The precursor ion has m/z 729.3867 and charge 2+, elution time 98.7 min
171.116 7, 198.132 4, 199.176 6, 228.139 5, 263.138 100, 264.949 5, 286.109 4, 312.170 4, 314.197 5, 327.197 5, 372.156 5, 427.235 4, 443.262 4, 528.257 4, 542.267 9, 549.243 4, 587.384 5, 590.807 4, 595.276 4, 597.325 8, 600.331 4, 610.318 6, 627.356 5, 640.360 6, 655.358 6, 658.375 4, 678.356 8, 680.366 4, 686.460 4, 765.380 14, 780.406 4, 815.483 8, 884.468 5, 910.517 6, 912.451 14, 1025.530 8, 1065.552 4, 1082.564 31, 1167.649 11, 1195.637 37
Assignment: GLDVGVHSFLGIPF
Match confidence: secure
Alternative assignments: none in contention
Theoretical neutral mass: 1456.7715 Da | Precursor error: -8.6 ppm | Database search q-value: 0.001 | Measured neutral mass: 1456.759 Da | Order not fixed by the main ion series: G1-L2, D3-H7, P13-F14
Fragment assignments: 171.116 b2 | 263.138 y2 | 678.356 b7 | 765.380 b8 | 912.451 b9 | 1025.530 b10 | 1082.564 b11 | 1167.649 a12 | 1195.637 b12

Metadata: The sample material stems from Rattus norvegicus. The sample: strain: Sprague-Dawley; material: liver tissue. The digesting enzyme was trypsin. Spectra from impact II.